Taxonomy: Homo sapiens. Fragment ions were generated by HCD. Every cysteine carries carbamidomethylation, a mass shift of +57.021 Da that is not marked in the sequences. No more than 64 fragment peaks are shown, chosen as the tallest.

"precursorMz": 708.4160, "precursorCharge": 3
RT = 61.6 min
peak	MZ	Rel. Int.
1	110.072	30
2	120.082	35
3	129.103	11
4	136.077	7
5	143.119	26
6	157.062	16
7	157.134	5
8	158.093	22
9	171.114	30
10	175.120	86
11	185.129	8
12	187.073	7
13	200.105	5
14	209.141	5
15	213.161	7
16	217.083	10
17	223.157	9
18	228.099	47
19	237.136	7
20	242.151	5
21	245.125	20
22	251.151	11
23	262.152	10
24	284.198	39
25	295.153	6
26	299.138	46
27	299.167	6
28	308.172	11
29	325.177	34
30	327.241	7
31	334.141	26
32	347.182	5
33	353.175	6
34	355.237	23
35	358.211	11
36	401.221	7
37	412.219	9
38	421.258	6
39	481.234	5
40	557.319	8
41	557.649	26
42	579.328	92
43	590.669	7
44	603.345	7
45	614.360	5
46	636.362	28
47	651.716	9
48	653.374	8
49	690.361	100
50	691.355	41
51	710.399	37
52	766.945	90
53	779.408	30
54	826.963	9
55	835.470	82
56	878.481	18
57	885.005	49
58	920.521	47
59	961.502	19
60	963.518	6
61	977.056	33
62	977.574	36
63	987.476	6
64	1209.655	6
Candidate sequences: {"AVLAVHLNTLLGERPVQHR": "99%"}
PTMs: none; Error: +6.5 ppm; Backbone bonds with an ion: 9 of 18; From protein: Macrophage-capping protein (CAPG, P40121); Observed mass: 2122.226 Da; Residues whose order the peaks leave open: A1-V2, T9-R14, P15-H18
Fragment ions: 110.072 (immonium H), 143.119 (a2), 157.134 (internal LA-CO), 158.093 (y1-NH3), 171.114 (b2), 175.120 (y1), 185.129 (internal LA), 187.073 (internal GE), 209.141 (internal VH-CO), 213.161 (internal VL), 223.157 (internal HL-CO), 237.136 (internal VH), 251.151 (internal HL), 284.198 (b3), 295.153 (y2-NH3), 308.172 (internal AVH), 327.241 (a4), 355.237 (b4), 421.258 (internal LAVH), 636.362 (y5), 651.716 (y17^3), 653.374 (y11^2), 710.399 (y12^2), 766.945 (y13^2), 826.963 (y14-NH3^2), 835.470 (y14^2), 885.005 (y15^2), 920.521 (y16^2), 961.502 (y8-NH3), 977.056 (y17^2)